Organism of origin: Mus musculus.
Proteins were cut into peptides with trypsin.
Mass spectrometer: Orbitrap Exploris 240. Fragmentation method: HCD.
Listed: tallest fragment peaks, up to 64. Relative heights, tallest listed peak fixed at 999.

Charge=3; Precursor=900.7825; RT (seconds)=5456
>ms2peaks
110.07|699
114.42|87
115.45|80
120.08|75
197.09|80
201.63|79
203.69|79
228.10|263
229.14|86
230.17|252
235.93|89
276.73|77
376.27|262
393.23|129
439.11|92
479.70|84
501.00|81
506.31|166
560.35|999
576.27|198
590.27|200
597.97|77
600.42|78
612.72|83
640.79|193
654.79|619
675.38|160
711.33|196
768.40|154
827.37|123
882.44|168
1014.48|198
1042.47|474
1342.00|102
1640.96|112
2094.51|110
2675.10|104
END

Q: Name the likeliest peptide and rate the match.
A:
1. (+229.16)-YIFDNC(+57.02)HELYSQLIDPSK(+229.16) (high)

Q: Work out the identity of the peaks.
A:
560.35 → y3
110.07 → immonium H
654.79 → b8 2+
1042.47 → b6
376.27 → y1
230.17 → tag ion
590.27 → b7 2+
1014.48 → a6
711.33 → b9 2+
882.44 → b5
506.31 → b2
675.38 → y4
768.40 → b4
393.23 → b1
827.37 → b11-H2O 2+
120.08 → immonium F